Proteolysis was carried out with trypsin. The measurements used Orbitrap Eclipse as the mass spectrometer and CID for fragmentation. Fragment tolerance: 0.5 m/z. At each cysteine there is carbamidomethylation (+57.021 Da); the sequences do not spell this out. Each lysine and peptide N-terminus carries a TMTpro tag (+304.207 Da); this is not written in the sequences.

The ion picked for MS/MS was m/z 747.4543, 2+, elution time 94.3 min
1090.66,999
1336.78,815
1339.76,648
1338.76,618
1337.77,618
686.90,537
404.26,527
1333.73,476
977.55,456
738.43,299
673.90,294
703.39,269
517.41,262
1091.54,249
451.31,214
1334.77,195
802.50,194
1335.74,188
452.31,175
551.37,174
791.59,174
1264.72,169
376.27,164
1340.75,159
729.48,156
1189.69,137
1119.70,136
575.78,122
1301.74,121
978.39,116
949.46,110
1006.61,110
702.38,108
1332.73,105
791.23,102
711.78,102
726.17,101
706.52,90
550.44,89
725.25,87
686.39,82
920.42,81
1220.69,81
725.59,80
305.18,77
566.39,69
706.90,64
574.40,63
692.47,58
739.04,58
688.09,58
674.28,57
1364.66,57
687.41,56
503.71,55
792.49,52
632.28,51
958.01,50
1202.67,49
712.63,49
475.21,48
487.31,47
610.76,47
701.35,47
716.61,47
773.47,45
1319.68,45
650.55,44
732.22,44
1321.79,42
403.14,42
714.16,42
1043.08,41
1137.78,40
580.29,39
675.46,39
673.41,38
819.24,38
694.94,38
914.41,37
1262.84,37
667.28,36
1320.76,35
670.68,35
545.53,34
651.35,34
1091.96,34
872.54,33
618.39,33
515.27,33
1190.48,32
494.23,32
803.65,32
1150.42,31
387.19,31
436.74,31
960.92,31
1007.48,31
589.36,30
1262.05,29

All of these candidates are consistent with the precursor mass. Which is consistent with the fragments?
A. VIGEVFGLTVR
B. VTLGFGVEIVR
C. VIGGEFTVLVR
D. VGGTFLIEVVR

Choice A, VIGEVFGLTVR.

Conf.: 99%
Annotated peaks: y6 = 692.47; y7 = 791.59; y8 = 920.42; y9 = 977.55; y10 = 1090.66; b1 = 404.26; b2 = 517.41; b3 = 574.40; b4 = 703.39; b5 = 802.50; b6 = 949.46; b7 = 1006.61; b8 = 1119.70; b9 = 1220.69; y7-H2O = 773.47; b4-NH3 = 686.39; b9-H2O = 1202.67; b10-H2O = 1301.74; a1 = 376.27; precursor-H2O++ = 738.43; y7 13C = 792.49; b5 13C = 803.65; y9 13C = 978.39; b7 13C = 1007.48; y10 13C = 1091.54